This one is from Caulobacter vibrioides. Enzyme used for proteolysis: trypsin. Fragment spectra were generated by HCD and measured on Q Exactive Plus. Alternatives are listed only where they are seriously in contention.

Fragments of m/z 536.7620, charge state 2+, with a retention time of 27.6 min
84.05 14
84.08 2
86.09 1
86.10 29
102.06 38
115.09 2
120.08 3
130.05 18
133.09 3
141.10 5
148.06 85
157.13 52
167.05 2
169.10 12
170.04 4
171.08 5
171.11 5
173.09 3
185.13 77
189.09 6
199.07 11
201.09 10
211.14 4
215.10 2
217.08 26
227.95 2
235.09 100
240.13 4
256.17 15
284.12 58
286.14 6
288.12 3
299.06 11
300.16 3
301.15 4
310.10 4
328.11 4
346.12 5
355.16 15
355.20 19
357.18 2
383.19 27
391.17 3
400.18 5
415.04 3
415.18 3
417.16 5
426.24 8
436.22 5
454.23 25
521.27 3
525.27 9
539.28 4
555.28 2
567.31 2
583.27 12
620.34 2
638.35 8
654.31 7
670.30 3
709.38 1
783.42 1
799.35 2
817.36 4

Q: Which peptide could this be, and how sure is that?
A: ALAPADVAESE, 0.99

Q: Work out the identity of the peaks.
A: y2 = 235.09, y1 = 148.06, b2 = 185.13, int(PAD) = 284.12, a2 = 157.13, Imm-E = 102.06, Imm-L/I = 86.10, int(PADV) = 383.19, y2-H2O = 217.08, int(PADVA) = 454.23, y1-H2O = 130.05, int(APAD) = 355.16, b3 = 256.17, Imm-E-H2O = 84.05, int(AP) = 169.10, int(PADVAE) = 583.27, int(AE) = 201.09, b7 = 638.35, int(ADV) = 286.14, y3-H2O = 346.12, int(AP-CO) = 141.10, y4-H2O = 417.16, int(VA) = 171.11, int(APA) = 240.13, y8 = 817.36, b6 = 539.28, b6-H2O = 521.27, int(AE-CO) = 173.09, int(VAE) = 300.16, int(DVAE) = 415.18, int(AES) = 288.12, int(ADVA) = 357.18, y8-H2O = 799.35, b7-H2O = 620.34, int(DV) = 215.10, b8 = 709.38

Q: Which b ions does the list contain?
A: b2, b3, b6, b7 and b8.

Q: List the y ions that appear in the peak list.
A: y1, y2 and y8.

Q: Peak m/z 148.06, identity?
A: The peak at m/z 148.06 is assigned to y1, which represents the last residue (E), charge 1+.

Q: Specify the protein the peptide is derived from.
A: Soluble lytic murein transglycosylase SdpA (sdpA, A0A0H3C7P1), residues 332 to 342.